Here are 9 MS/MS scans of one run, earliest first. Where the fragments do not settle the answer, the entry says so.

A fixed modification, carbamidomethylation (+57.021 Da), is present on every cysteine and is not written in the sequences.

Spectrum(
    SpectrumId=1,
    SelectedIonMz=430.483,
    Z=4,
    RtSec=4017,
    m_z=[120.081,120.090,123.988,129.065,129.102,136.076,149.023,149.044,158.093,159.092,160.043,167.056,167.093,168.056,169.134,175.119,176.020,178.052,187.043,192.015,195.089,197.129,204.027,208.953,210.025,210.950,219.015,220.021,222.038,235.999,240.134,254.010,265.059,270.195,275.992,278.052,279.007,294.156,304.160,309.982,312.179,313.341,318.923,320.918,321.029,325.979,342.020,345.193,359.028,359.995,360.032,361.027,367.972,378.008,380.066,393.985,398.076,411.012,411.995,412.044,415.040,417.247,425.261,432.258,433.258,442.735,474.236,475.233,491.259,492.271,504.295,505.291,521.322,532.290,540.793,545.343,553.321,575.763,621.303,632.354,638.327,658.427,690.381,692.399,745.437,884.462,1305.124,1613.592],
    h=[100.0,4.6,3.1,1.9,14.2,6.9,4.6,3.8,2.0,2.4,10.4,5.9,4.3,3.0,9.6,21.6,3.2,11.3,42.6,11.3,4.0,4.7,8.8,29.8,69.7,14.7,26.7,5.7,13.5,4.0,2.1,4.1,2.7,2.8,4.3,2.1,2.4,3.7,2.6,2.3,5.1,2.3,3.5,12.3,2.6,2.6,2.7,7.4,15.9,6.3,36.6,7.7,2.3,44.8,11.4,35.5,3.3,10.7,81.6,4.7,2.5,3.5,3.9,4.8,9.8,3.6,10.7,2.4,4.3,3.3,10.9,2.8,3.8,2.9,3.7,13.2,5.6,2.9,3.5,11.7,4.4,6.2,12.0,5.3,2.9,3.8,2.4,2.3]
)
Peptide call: KTFNFPVGHHQLHR picked at isotope +1 (confidence 99%)
Monoisotopic mass: 1716.8961 Da
Protein match: LIM zinc-binding domain-containing protein (LtaPh_1911800, A0A640KE94)
Protein positions: 35-48
Organism: Leishmania tarentolae
Measured neutral mass: 1717.903 Da (M+1 peak)
Explained peaks:
120.081,imm(F)
158.093,y1-NH3
175.119,y1
294.156,internal-VGH
312.179,y2
425.261,y3
442.735,y7 2+
474.236,b4-NH3
491.259,b4
492.271,y8 2+
532.290,y9-NH3 2+
540.793,y9 2+
553.321,y4
621.303,b5-NH3
638.327,b5
690.381,y5
884.462,y7

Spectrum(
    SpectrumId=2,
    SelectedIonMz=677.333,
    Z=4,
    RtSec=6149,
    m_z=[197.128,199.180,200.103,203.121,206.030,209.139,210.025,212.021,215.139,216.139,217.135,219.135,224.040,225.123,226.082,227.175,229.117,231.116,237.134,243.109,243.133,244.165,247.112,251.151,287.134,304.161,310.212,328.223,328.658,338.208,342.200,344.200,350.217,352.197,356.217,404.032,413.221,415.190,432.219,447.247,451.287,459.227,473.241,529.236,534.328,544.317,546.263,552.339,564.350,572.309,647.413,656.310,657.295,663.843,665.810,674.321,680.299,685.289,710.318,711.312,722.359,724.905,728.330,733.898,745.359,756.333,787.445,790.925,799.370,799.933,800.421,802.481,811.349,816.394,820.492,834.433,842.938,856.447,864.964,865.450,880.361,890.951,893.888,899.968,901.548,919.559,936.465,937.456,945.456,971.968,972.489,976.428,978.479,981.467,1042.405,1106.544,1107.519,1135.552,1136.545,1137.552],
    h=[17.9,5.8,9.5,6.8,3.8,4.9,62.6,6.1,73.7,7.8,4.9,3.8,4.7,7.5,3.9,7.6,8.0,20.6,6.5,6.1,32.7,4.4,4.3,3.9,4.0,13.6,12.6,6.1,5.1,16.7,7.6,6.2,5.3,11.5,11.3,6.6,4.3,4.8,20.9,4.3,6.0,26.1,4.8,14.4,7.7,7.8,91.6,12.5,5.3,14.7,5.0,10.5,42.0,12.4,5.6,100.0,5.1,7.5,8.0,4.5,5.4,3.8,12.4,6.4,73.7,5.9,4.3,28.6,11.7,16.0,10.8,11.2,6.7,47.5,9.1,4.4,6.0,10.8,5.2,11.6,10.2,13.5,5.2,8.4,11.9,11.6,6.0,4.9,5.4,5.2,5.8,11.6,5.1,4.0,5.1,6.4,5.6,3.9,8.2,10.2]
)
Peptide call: ELLLTLHVPTHTENMCAAQNQER picked at isotope +1 (confidence 99%)
Monoisotopic mass: 2704.3061 Da
Protein match: Uncharacterized protein (LtaPh_3510900, A0A640KU04)
Protein positions: 566-588
Organism: Leishmania tarentolae
Measured neutral mass: 2705.303 Da (M+1 peak)
Explained peaks:
197.128,internal-VP
199.180,internal-LL-CO
200.103,internal-AQ
209.139,internal-HV-CO
215.139,a2
225.123,b2-H2O
227.175,internal-LL
237.134,internal-HV
243.109,internal-QN
243.133,b2
251.151,internal-LH
287.134,y2-NH3
304.161,y2
328.223,a3
328.658,y5-H2O 2+
338.208,b3-H2O
350.217,internal-LHV
352.197,internal-TLH
356.217,b3
415.190,y3-NH3
432.219,y3
451.287,b4-H2O
529.236,y4-NH3
546.263,y4
552.339,b5-H2O
656.310,y5-H2O
657.295,y5-NH3
674.321,y5
680.299,internal-PTHTEN
728.330,y6-NH3
733.898,b13-H2O 2+
745.359,y6
790.925,b14-H2O 2+
799.370,y7-NH3
799.933,b14 2+
802.481,b7-H2O
816.394,y7
820.492,b7
856.447,b15-H2O 2+
865.450,b15 2+
893.888,y15 2+
901.548,b8-H2O
919.559,b8
936.465,b16-H2O 2+
945.456,b16 2+
976.428,y8
1137.552,b20 2+

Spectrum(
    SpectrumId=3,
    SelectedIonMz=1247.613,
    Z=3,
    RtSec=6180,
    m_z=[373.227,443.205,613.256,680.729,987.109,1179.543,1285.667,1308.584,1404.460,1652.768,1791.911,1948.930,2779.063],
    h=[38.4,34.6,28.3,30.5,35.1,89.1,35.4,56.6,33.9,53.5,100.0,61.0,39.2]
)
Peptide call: FPKAQAYLTRPSASAAMPGAAGSSLEGAGSYGGAQQQR picked at isotope +1 (confidence 60%)
Measured neutral mass: 3739.817 Da (M+1 peak)
Explained peaks:
373.227,b3
1179.543,y12
1308.584,y13
1652.768,y17
1791.911,b17
1948.930,y21

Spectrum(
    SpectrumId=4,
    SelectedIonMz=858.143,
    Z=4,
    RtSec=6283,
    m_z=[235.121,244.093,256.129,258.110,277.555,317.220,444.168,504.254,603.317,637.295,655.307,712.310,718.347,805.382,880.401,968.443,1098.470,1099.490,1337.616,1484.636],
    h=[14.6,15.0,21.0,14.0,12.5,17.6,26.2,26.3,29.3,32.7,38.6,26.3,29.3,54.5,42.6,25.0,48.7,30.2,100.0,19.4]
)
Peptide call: ADQGPSVGAEADLPASENPHFPTGNYSDVNQSR picked at isotope +2 (confidence 90%)
Monoisotopic mass: 3426.5349 Da
Protein match: Uncharacterized protein (LtaPh_1912651, A0A640KEC3)
Protein positions: 338-370
Organism: Leishmania tarentolae
Measured neutral mass: 3428.543 Da (M+2 peak)
Explained peaks:
235.121,internal-PH
244.093,internal-DQ
256.129,internal-PAS
258.110,internal-GAE
504.254,y4
603.317,y5
637.295,b7-H2O
655.307,b7
718.347,y6
805.382,y7
968.443,y8
1098.470,b12
1337.616,y12

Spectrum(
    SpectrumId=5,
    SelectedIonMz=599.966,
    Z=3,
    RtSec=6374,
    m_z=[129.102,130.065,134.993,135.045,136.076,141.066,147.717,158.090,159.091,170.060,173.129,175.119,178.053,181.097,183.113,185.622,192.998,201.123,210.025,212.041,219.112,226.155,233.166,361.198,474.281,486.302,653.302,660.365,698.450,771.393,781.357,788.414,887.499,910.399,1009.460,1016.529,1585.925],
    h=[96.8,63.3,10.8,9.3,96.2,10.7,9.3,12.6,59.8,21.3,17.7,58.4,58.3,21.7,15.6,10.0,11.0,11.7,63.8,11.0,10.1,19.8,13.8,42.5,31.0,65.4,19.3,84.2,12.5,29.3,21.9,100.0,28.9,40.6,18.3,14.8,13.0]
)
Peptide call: HRETEQEVQWLWR picked at isotope +1 (confidence 99%)
Monoisotopic mass: 1795.8754 Da
Protein match: SET domain-containing protein (LtaPh_0914400, A0A640K9U0)
Protein positions: 487-499
Organism: Leishmania tarentolae
Measured neutral mass: 1796.876 Da (M+1 peak)
Explained peaks:
158.090,y1-NH3
159.091,imm(W)
175.119,y1
361.198,y2
474.281,y3
653.302,b5
660.365,y4
771.393,y5-NH3
781.357,b6
788.414,y5
910.399,b7
1009.460,b8
1016.529,y7

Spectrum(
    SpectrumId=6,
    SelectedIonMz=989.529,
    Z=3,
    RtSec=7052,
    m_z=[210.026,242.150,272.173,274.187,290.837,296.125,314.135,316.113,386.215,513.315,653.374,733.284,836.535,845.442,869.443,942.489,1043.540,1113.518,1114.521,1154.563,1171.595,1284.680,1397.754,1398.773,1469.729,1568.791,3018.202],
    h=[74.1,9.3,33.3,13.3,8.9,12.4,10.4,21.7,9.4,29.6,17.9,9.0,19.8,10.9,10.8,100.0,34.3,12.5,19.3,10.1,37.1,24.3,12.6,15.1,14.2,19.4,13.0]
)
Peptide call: GRLSVPLLSECAGEVLIQTPPAHHEVR picked at isotope +1 (confidence 90%)
Monoisotopic mass: 2964.5604 Da
Protein match: Uncharacterized protein (LtaPh_3120300, A0A640KQ07)
Protein positions: 42-68
Organism: Leishmania tarentolae
Measured neutral mass: 2965.565 Da (M+1 peak)
Explained peaks:
242.150,internal-IQ
274.187,y2
513.315,b5
836.535,b8
845.442,y7
942.489,y8
1043.540,y9
1154.563,y10-NH3
1171.595,y10
1284.680,y11
1397.754,y12
1469.729,b14
1568.791,b15

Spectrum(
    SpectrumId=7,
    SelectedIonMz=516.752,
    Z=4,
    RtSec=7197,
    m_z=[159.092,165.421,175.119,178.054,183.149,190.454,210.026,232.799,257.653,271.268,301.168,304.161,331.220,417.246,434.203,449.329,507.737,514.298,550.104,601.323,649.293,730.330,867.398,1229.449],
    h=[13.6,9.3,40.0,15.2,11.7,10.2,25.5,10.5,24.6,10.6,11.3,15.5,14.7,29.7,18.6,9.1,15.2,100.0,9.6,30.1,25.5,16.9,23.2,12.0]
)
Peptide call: SRDEIEHFAETFSPIER picked at isotope +1 (confidence 99%)
Monoisotopic mass: 2061.9756 Da
Protein match: 2-oxoisovalerate dehydrogenase subunit alpha (LtaPh_2116300, A0A640KG17)
Protein positions: 383-399
Organism: Leishmania tarentolae
Measured neutral mass: 2062.979 Da (M+1 peak)
Explained peaks:
175.119,y1
257.653,y4 2+
301.168,y5 2+
304.161,y2
417.246,y3
434.203,b7 2+
507.737,b8 2+
514.298,y4
601.323,y5
649.293,b11-H2O 2+
730.330,b6
867.398,b7

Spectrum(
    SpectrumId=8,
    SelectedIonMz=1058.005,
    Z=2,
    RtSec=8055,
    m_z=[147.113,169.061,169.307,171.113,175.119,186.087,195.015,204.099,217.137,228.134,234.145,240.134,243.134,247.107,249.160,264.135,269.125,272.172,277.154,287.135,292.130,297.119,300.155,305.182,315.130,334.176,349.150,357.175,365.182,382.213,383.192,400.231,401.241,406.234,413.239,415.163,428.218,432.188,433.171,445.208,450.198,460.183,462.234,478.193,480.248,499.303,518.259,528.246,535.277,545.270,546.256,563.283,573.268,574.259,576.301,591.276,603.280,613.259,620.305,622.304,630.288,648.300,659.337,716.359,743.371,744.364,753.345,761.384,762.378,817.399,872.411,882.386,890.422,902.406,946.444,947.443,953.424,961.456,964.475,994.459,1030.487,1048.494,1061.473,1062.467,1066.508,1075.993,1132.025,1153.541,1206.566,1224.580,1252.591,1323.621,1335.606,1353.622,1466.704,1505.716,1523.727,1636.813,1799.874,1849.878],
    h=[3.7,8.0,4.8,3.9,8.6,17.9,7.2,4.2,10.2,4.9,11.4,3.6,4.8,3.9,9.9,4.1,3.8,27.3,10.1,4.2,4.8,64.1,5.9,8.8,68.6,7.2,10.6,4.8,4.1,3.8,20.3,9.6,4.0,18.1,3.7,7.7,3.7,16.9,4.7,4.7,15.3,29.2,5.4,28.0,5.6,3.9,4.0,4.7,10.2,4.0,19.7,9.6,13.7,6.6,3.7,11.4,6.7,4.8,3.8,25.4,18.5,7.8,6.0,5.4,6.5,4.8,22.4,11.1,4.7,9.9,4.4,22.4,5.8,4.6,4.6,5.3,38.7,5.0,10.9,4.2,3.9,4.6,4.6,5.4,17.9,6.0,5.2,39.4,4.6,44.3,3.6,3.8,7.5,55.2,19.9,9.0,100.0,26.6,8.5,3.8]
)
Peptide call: EGQYLGLEASLAEMSETASK picked at isotope +1 (confidence 99%)
Monoisotopic mass: 2112.9885 Da
Protein match: Treble clef zinc finger domain-containing protein (LtaPh_1803400, A0A640KEX0)
Protein positions: 230-249
Organism: Leishmania tarentolae
Measured neutral mass: 2113.995 Da (M+1 peak)
Explained peaks:
147.113,y1
169.061,b2-H2O
171.113,internal-LG
186.087,internal-GQ
234.145,y2
243.134,internal-LE
249.160,internal-YL-CO
264.135,internal-QY-CO
277.154,internal-YL
287.135,a3
292.130,internal-QY
297.119,b3-H2O
300.155,internal-GLE
305.182,y3
315.130,b3
334.176,internal-YLG
349.150,internal-GQY
406.234,y4
413.239,internal-LGLE
445.208,internal-LAEM
450.198,a4
460.183,b4-H2O
462.234,internal-GQYL
478.193,b4
535.277,y5
563.283,a5
573.268,b5-H2O
591.276,b5
620.305,a6
622.304,y6
630.288,b6-H2O
648.300,b6
743.371,b7-H2O
744.364,b7-NH3
753.345,y7
761.384,b7
872.411,b8-H2O
882.386,y8
890.422,b8
953.424,y9
961.456,b9
964.475,y18 2+
1030.487,b10-H2O
1048.494,b10
1066.508,y10
1153.541,y11
1206.566,y12-H2O
1224.580,y12
1335.606,y13-H2O
1353.622,y13
1466.704,y14
1505.716,y15-H2O
1523.727,y15
1636.813,y16
1799.874,y17

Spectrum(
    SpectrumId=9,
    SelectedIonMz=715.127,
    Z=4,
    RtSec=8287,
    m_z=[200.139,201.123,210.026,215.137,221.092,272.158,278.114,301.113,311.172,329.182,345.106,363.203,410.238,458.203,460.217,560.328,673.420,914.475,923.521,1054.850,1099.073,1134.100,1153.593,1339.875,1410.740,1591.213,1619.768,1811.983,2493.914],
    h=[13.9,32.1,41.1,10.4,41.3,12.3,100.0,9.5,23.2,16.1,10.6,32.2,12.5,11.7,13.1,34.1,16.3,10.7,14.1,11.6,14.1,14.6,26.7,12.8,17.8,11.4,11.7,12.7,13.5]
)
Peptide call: YGGLTVANDDLTLLEKTESYIAKWR picked at isotope +1 (confidence 90%)
Monoisotopic mass: 2855.4705 Da
Protein match: Uncharacterized protein (LtaPh_3032500, A0A640KPI4)
Protein positions: 159-183
Organism: Leishmania tarentolae
Measured neutral mass: 2856.479 Da (M+1 peak)
Explained peaks:
200.139,internal-AK
201.123,internal-TV
215.137,internal-LT
221.092,b2
272.158,y4-NH3 2+
278.114,b3
301.113,internal-AND
329.182,internal-GGLT
345.106,internal-NDD
560.328,y4
673.420,y5
923.521,y7
1153.593,y9
1410.740,y11

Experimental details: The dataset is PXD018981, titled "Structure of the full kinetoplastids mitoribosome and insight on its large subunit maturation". Species listed for the study: Leishmania tarentolae and Trypanosoma cruzi cruzi. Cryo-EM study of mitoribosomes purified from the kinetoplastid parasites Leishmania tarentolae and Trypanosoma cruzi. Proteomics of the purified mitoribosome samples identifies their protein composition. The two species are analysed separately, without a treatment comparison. Digestion: trypsin. Instrument: Q Exactive (fragmentation by HCD).